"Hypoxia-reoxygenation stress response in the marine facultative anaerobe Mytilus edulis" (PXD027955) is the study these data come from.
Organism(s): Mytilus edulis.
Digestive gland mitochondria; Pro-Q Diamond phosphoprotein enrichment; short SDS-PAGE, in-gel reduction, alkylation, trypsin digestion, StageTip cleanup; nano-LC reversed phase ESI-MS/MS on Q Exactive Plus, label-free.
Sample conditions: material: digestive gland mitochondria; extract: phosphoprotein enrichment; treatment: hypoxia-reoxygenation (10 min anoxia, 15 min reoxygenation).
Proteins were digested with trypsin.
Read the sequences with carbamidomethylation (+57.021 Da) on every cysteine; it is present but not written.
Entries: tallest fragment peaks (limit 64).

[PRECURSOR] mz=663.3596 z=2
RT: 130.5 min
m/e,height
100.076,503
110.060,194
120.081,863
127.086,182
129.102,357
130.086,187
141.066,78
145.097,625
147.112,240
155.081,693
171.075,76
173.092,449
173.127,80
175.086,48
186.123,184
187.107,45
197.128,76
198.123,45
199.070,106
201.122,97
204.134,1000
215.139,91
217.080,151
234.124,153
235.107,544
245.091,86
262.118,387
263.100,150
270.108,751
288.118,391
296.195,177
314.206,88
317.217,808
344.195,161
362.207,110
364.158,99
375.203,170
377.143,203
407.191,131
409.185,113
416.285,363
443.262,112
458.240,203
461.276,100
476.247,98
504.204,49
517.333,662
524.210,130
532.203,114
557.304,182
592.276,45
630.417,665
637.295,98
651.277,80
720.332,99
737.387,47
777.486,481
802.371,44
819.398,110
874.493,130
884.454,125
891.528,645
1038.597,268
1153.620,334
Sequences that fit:
#1 ATDFNFLTVLGK 99%
Mods: none | Calculated mass: 1324.7027 Da | Mass error: +1.5 ppm | Intensity explained: 84% | Backbone bonds with an ion: 10 of 11 | Organism: Mytilus edulis
What each peak is: y2 = 204.134, imm(F) = 120.081, y3 = 317.217, b3-18 = 270.108, b2-18 = 155.081, y6 = 630.417, y5 = 517.333, y8 = 891.528, a2 = 145.097, int(DF-28) = 235.107, y7 = 777.486, b2 = 173.092, b3 = 288.118, int(FN) = 262.118, y4 = 416.285, y1-18 = 129.102, y10 = 1153.620, y9 = 1038.597, y1 = 147.112, int(DFN) = 377.143, y1-17 = 130.086, y2-18 = 186.123, int(LTV-18) = 296.195, int(NFL) = 375.203, int(FLT-18) = 344.195, int(FN-28) = 234.124, int(TD) = 217.080, int(DF) = 263.100, int(DFNF) = 524.210, y8-17 = 874.493, b5-17 = 532.203, int(FNF) = 409.185, int(FLT) = 362.207, int(TD-18) = 199.070, int(FLTV) = 461.276, int(NFLT) = 476.247, int(TV) = 201.122, int(LT) = 215.139, int(LTV) = 314.206, int(TV-28) = 173.127, int(LT-18) = 197.128, y2-17 = 187.107